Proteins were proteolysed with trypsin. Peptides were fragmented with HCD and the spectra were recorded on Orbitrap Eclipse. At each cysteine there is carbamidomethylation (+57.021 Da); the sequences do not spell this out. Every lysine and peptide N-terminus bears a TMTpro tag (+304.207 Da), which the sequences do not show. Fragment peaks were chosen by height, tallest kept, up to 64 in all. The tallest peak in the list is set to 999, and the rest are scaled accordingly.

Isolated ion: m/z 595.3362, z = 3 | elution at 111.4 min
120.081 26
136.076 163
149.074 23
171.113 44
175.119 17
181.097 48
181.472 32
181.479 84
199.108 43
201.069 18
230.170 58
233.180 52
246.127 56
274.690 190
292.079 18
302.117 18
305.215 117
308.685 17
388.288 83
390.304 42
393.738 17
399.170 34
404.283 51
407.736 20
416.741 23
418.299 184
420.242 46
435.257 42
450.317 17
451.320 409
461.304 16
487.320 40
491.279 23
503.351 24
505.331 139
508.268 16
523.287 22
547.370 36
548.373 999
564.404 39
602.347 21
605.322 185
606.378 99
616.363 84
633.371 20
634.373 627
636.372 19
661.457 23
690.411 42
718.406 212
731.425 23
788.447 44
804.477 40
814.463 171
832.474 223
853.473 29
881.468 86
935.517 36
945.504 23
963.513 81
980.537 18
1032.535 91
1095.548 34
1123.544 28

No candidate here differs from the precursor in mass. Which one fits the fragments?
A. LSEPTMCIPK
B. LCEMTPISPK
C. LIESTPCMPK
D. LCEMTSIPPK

(A)

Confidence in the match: firm
Peak labels: 171.113 is internal PT-CO, 181.097 is internal PT-H2O, 199.108 is internal PT, 274.690 is y2++, 292.079 is internal MC, 305.215 is intact tag, 390.304 is a1, 418.299 is b1, 451.320 is y1, 487.320 is b2-H2O, 505.331 is b2, 548.373 is y2, 606.378 is a3, 616.363 is b3-H2O, 634.373 is b3, 661.457 is y3, 731.425 is b4, 804.477 is a5, 814.463 is b5-H2O, 832.474 is b5, 935.517 is a6, 945.504 is b6-H2O, 963.513 is b6, 1095.548 is a7, 1123.544 is b7